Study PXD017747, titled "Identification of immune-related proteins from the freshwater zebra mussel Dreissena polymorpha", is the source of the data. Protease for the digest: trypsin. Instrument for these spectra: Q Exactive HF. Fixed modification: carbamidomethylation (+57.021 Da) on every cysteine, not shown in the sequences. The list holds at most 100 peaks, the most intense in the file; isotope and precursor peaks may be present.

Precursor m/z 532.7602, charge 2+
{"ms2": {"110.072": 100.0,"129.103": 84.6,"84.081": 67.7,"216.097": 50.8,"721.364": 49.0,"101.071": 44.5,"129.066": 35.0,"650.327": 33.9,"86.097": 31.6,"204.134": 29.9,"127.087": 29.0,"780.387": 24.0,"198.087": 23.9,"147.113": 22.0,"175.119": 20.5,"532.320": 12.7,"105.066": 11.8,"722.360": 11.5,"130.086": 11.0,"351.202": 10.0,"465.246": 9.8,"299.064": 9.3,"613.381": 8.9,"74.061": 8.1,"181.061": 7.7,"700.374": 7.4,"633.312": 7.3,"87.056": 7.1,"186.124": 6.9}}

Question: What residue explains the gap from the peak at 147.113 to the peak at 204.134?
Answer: A residue mass of 57.021, that of glycine (G), matches the observed gap of 57.021.

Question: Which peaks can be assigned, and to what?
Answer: 129.103 (y1-H2O), 84.081 (immonium K-NH3), 216.097 (b3), 721.364 (y7), 101.071 (a2), 129.066 (b2), 650.327 (y6), 204.134 (y2), 198.087 (b3-H2O), 147.113 (y1), 722.360 (y7 isotope), 130.086 (y1-NH3), 351.202 (y3), 465.246 (y4), 87.056 (immonium N), 186.124 (y2-H2O)

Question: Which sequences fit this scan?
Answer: GASQAGQNFGK
Est. probability: 99%

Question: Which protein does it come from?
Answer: Transgelin (DPMN_050046, A0A9D4CG07), residues 176 to 186.

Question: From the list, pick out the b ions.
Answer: b2 and b3.